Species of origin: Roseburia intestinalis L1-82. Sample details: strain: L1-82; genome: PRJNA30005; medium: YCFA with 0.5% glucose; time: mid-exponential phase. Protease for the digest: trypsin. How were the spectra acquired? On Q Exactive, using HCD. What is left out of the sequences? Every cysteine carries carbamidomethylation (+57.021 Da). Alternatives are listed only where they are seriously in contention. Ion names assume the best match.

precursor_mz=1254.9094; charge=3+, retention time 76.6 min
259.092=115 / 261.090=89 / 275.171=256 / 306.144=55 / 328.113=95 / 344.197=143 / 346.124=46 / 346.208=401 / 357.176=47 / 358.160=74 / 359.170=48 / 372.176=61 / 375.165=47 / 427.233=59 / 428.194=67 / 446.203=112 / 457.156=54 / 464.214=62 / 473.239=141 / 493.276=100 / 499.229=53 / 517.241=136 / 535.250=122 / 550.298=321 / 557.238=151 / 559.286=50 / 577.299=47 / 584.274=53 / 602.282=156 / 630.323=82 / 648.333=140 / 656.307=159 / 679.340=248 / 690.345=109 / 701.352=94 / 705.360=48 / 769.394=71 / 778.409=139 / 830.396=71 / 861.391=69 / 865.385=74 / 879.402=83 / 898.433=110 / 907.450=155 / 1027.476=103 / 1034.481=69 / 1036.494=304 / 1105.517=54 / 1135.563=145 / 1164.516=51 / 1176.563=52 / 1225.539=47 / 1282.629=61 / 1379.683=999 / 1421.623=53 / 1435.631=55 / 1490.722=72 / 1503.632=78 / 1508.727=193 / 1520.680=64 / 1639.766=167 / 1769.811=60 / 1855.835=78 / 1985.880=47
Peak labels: {"int. EE": 259.092, "y3": 275.171, "int. SFA": 306.144, "int. EES-H2O": 328.113, "int. PFV": 344.197, "int. EES": 346.124, "y4": 346.208, "int. GAEV": 357.176, "int. VEE": 358.160, "int. LEE": 372.176, "int. LGCP": 428.194, "b5-H2O": 446.203, "b5": 464.214, "int. EPFV": 473.239, "y5": 493.276, "b6-H2O": 517.241, "b6": 535.250, "y6": 550.298, "int. PAMGAE": 557.238, "int. PFVEE": 602.282, "b7-H2O": 630.323, "b7": 648.333, "y7": 679.340, "y13++": 690.345, "int. PFVEEV": 701.352, "b8": 705.360, "y8": 778.409, "b9": 865.385, "y9": 907.450, "y10": 1036.494, "y11": 1135.563, "b12": 1164.516, "y12": 1282.629, "y13": 1379.683, "b15": 1421.623, "y14-H2O": 1490.722, "y14": 1508.727, "b16": 1520.680}
Peptide call: AASSFALGCPAMGAEVLEESEM[Oxidation]EPFVEEVEGFAAGK
P(correct): 85%
Other possibilities: AASSFALGCPAM[Oxidation]GAEVLEESEMEPFVEEVEGFAAGK, probability 15%
Localization is not certain.
PTMs: oxidation on M22
Elemental formula: C163H248N38O58S3
Precursor mass error: +7.4 ppm
Measured neutral mass: 3761.706 Da
Stretches of unproven order: A1-F5, P10-M12, G13-E15, L17-M22, A34-K36